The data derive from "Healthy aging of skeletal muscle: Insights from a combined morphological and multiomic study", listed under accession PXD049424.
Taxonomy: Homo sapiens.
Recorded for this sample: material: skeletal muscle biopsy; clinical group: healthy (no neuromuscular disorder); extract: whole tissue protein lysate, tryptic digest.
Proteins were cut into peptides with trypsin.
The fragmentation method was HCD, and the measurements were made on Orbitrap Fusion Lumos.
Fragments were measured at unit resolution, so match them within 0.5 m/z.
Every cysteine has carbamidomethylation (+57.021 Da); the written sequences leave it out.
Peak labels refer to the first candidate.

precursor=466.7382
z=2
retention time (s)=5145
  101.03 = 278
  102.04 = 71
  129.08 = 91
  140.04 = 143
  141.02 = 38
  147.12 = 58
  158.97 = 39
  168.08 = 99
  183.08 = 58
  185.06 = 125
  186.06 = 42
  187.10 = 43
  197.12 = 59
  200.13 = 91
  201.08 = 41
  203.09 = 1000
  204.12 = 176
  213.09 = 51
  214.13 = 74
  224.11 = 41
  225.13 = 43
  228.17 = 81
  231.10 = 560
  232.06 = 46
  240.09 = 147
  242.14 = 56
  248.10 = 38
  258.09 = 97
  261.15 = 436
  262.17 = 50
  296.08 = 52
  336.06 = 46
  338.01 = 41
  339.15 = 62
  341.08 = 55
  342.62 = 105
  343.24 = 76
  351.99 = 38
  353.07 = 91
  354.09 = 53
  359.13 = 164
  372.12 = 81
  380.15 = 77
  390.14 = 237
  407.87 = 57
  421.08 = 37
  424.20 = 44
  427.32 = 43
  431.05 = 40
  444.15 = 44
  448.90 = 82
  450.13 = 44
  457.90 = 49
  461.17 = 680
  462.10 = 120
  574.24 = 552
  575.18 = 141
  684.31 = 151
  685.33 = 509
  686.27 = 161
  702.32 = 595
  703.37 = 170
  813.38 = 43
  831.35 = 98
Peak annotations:
147.12 y1
204.12 y2
261.15 y3
390.14 y4
461.17 y5
574.24 y6
702.32 y7
831.35 y8
359.13 b3
129.08 y1-H2O
187.10 y2-NH3
372.12 y4-H2O
684.31 y7-H2O
685.33 y7-NH3
342.62 y7-H2O++
813.38 y8-H2O
213.09 b2-H2O
341.08 b3-H2O
203.09 a2
231.10 b2 or y5++
462.10 y5 13C
575.18 y6 13C
686.27 y7-NH3 13C
703.37 y7 13C
Proposed peptide: TEQIAEGGK [secure, 99%]
Calculated monoisotopic mass: 931.4611 Da
Mass error: +0.8 ppm
Termini: one end was not made by the enzyme